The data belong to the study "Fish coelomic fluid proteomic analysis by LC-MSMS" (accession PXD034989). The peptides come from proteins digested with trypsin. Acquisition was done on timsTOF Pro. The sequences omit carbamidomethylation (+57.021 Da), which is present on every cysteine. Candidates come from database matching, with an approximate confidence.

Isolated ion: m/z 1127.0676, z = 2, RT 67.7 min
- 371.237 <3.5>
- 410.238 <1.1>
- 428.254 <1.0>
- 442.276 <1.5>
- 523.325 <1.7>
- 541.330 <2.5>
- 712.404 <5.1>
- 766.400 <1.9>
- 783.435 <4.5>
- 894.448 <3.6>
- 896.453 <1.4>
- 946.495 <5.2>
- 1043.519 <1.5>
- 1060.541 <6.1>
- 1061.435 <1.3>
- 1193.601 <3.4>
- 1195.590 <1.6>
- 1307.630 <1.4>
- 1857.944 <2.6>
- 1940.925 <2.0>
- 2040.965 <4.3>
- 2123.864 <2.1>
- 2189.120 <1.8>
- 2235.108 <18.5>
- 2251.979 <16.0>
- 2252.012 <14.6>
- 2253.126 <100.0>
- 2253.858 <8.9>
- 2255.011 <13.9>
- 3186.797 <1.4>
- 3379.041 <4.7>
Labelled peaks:
371.237,y3
410.238,b4-18
428.254,b4
442.276,y4
523.325,b5-18
541.330,b5
712.404,b7
766.400,b8-17
783.435,b8
894.448,y8
946.495,b9
1043.519,b10-17
1060.541,b10
1193.601,y11
1307.630,y12
2040.965,y19
2253.126,precursor
Potential peptides:
1. VITNIGNAYNPTTGM[+15.9949]FTAPVR | 99%
Calculated mass: 2252.1260 Da
Mass error: -2.4 ppm
Matched intensity: 62%
Backbone bonds with an ion: 10 of 20
Measured neutral mass: 2252.121 Da
Stretches of unproven order: V1-I2, T3-N4, G6-N7, P11-T13, G14-T17, P19-R21